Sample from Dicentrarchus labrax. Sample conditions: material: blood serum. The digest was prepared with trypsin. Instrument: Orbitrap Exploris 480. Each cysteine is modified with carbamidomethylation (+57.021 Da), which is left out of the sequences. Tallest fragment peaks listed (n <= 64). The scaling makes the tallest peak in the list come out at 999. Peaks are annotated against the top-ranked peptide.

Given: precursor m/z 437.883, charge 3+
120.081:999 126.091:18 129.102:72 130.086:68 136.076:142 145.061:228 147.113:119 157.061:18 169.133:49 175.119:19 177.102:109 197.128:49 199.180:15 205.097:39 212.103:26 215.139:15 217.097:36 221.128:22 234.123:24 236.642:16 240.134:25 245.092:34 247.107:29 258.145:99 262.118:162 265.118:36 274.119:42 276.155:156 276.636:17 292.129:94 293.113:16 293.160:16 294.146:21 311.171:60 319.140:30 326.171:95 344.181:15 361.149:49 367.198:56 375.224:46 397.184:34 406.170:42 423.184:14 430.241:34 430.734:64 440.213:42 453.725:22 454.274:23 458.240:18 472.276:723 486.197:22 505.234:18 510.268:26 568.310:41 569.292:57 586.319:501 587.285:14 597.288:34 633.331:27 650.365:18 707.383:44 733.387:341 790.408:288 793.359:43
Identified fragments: 175.119: y1 +R, 505.234: y4 +DNT, 633.331: y5 +K, 793.359: y6 +C, 397.184: y6++, 453.725: y7++ +L, 510.268: y8++ +L, 293.113: b2 +YE, 265.118: a2, 136.076: Y immonium
Putative IDs:
1. YELLCKDNTR	0.85
Mods: only the fixed ones
Molecular formula: C55H90N16O19S
Theoretical neutral mass: 1310.6289 Da
Explained intensity: 7%
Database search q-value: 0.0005
Measured neutral mass: 1310.627 Da
Specificity: one end was not made by the enzyme
Order not shown by the fragments: Y1-E2, D7-T9